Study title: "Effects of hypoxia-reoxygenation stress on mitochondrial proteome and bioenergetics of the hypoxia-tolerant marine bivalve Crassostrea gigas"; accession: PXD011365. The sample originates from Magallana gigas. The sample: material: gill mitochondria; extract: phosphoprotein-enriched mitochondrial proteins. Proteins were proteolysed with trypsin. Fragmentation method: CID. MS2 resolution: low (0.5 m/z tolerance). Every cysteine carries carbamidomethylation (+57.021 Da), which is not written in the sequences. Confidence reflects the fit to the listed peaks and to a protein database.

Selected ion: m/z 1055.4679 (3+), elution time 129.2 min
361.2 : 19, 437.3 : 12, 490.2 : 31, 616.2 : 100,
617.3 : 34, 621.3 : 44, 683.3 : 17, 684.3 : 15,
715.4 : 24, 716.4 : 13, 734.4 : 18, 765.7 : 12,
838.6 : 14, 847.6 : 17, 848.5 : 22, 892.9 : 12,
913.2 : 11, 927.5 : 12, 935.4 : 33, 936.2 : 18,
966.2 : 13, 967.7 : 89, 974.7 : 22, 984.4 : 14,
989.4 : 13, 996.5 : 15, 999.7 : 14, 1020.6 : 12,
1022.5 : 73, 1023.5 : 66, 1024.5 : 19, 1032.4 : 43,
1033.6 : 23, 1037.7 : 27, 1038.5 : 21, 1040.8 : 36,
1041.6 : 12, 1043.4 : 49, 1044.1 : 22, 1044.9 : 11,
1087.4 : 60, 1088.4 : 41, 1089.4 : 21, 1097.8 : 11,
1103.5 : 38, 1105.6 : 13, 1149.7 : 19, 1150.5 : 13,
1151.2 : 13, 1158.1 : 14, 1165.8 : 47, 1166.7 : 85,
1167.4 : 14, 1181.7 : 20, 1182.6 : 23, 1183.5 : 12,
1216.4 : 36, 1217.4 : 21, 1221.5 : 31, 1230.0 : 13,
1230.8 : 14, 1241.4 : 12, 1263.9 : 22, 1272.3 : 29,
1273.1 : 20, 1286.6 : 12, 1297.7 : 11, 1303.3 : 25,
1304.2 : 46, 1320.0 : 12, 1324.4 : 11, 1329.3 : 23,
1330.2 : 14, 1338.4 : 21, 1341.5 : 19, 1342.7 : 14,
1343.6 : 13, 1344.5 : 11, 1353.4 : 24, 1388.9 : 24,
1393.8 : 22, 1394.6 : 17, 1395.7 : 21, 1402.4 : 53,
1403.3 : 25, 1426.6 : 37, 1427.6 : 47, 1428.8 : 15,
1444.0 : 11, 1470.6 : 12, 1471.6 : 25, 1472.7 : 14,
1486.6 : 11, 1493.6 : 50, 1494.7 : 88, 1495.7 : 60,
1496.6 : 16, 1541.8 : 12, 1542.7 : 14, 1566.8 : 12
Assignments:
361.2 → y2
490.2 → y3
621.3 → y4
734.4 → y5
848.5 → y6
935.4 → y7
1341.5 → y10
1470.6 → y11
974.7 → y15++
1032.4 → b9
1103.5 → b10
847.6 → b15++
1272.3 → b22++
1402.4 → b24++
683.3 → b6-NH3
936.2 → y7 isotope
1342.7 → y10 isotope
Putative peptide: LKESQNTCAALTTFQECDMSNLMEWR as its M+1 isotope
ID confidence: 0.55
Other candidates: LKESQNTCAALTTFQ(deam)ECDMSNLMEWR (0.20); other (0.25)
Precursor neutral mass: 3163.382 Da (M+1 peak)